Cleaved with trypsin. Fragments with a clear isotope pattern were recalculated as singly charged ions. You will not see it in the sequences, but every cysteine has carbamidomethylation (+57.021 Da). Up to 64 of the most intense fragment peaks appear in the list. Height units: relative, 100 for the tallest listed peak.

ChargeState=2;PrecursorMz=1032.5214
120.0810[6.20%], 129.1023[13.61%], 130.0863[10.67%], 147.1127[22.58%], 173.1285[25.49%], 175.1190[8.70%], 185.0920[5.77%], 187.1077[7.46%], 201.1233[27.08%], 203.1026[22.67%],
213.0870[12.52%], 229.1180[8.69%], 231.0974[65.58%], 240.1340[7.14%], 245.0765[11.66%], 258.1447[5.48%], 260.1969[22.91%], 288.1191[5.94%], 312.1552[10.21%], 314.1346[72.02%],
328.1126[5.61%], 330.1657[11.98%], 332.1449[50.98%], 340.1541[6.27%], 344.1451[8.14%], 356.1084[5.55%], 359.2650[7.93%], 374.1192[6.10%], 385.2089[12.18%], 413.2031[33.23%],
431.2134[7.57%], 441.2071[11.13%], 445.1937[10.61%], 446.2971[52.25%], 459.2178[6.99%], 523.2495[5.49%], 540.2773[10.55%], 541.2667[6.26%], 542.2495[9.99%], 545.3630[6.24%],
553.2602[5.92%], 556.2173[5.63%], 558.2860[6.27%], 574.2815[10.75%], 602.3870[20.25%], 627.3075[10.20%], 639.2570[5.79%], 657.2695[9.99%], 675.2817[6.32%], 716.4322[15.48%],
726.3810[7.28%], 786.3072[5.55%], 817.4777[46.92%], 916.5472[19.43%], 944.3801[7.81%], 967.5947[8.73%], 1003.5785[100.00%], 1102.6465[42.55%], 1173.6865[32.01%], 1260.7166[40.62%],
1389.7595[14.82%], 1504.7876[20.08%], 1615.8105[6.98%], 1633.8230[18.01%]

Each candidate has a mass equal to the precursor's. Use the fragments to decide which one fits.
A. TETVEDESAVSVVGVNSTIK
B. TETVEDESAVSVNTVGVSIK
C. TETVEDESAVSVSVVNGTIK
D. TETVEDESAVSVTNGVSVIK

(D)
Matched b and y ion counts: 15 for A, 17 for B, 15 for C and 20 for D.

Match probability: 99%
Peak assignments: 129.1023 is y1-H2O, 130.0863 is y1-NH3, 147.1127 is y1, 173.1285 is internal TV-CO, 187.1077 is internal VS, 201.1233 is internal TV, 203.1026 is a2, 213.0870 is b2-H2O, 229.1180 is internal VE, 231.0974 is b2, 240.1340 is internal SAV-H2O, 245.0765 is internal ED, 258.1447 is internal SAV, 260.1969 is y2, 288.1191 is internal ESA, 312.1552 is internal ETV-H2O, 314.1346 is b3-H2O, 330.1657 is internal ETV, 332.1449 is b3, 344.1451 is internal VED, 356.1084 is internal EDE-H2O, 359.2650 is y3, 374.1192 is internal EDE, 413.2031 is b4-H2O, 431.2134 is b4, 445.1937 is internal TVED, 446.2971 is y4, 542.2495 is b5-H2O, 545.3630 is y5, 602.3870 is y6, 657.2695 is b6-H2O, 675.2817 is b6, 716.4322 is y7, 817.4777 is y8, 916.5472 is y9, 944.3801 is b9-H2O, 1003.5785 is y10, 1102.6465 is y11, 1173.6865 is y12, 1260.7166 is y13, 1389.7595 is y14, 1504.7876 is y15, 1615.8105 is y16-H2O, 1633.8230 is y16